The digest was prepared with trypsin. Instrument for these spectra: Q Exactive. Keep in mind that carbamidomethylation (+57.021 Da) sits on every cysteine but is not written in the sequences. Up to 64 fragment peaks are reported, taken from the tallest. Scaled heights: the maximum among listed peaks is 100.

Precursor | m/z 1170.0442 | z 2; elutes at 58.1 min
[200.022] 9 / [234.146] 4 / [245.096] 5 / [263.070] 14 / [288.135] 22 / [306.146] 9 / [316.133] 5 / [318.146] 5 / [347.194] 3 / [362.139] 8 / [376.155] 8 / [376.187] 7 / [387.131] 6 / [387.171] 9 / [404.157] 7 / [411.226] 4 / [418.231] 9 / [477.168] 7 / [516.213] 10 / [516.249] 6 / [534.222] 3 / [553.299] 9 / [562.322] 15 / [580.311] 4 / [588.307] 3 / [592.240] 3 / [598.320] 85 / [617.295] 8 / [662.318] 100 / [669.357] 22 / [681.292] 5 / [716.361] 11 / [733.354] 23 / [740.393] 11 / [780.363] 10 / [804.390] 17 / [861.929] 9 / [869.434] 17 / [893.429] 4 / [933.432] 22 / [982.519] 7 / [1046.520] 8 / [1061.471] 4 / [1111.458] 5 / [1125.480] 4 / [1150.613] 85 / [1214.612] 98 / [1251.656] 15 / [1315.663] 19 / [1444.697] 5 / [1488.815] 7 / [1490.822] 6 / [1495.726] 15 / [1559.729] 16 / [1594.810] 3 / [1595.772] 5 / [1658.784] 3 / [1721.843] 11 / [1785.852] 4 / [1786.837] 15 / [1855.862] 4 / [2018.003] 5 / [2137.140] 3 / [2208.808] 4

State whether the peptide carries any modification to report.
Yes. To report: oxidation on M6 and oxidation on M18.

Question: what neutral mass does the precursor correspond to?
First m/z − 1.00728, then × 2: 2338.074 Da.

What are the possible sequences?
ASFIDM(ox)VDETPAIEAAPM(ox)AAEK (confident)

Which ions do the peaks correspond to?
  245.096 internal PM(ox)
  263.070 internal DM(ox)
  288.135 b3-H2O
  306.146 b3
  316.133 internal APM(ox)
  347.194 y3
  362.139 internal DM(ox)V
  376.155 internal IDM(ox)
  376.187 internal FID
  387.171 internal AAPM(ox)
  411.226 internal PAIE
  418.231 y4
  477.168 internal DM(ox)VD
  516.213 internal PM(ox)AAE
  516.249 b5-H2O
  553.299 internal PAIEAA
  598.320 y6-CH4SO
  617.295 b6-CH4SO
  662.318 y6
  669.357 y7-CH4SO
  681.292 b6
  716.361 b7-CH4SO
  733.354 y7
  740.393 y8-CH4SO
  780.363 b7
  804.390 y8
  869.434 y9-CH4SO
  933.432 y9
  982.519 y10-CH4SO
  1046.520 y10
  1125.480 b10
  1150.613 y12-CH4SO
  1214.612 y12
  1251.656 y13-CH4SO
  1315.663 y13
  1444.697 y14
  1495.726 y15-CH4SO
  1559.729 y15
  1658.784 y16

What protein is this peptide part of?
Cytoplasmic filament protein A (cfpA, Q9RR47, Treponema phagedenis), residues 625 to 646.

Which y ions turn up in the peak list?
y3, y4, y6, y7, y8, y9, y10, y12, y13, y14, y15 and y16.

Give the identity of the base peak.
m/z 662.318 corresponds to y6, i.e. the last 6 residues (PMAAEK), charge 1+.